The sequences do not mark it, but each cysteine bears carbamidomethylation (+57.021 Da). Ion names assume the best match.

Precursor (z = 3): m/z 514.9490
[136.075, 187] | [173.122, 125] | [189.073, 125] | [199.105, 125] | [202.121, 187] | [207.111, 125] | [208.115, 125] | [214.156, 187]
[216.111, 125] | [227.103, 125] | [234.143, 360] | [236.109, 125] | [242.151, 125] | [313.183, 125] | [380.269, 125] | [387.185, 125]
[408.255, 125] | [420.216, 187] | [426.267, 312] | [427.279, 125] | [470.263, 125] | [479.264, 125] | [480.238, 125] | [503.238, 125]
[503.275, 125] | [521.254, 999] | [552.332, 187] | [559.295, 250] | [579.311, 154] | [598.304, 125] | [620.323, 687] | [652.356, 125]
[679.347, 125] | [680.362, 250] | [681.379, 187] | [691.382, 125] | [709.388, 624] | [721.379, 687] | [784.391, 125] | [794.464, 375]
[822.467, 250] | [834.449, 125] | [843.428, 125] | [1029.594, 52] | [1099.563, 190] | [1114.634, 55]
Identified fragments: internal-PE-CO (199.11) | a2 (214.16) | internal-PE (227.10) | y2 (234.14) | b2 (242.15) | b3 (313.18) | internal-VTGE (387.19) | b4-H2O (408.26) | y4 (420.22) | b4 (426.27) | y5-H2O (503.24) | y5 (521.25) | y11++ (559.30) | y6 (620.32) | b6 (652.36) | b7-H2O (691.38) | b7 (709.39) | y7 (721.38) | b8 (822.47) | y8 (834.45) | y11-H2O (1099.56)
Proposed sequence: QLALPEGLTVTGESK
How sure: 0.99
Monoisotopic mass: 1541.8301 Da; Precursor error: -3.2 ppm; Bond coverage: 10 of 14; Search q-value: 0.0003; From protein: Acyl carrier protein (LOC101500366, A0A1S2XA51); Position in protein: 72-86; Protein's organism: Cicer arietinum

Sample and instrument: The specimen is from Cicer arietinum. Digestion enzyme: trypsin. Analysis was carried out on TripleTOF 6600.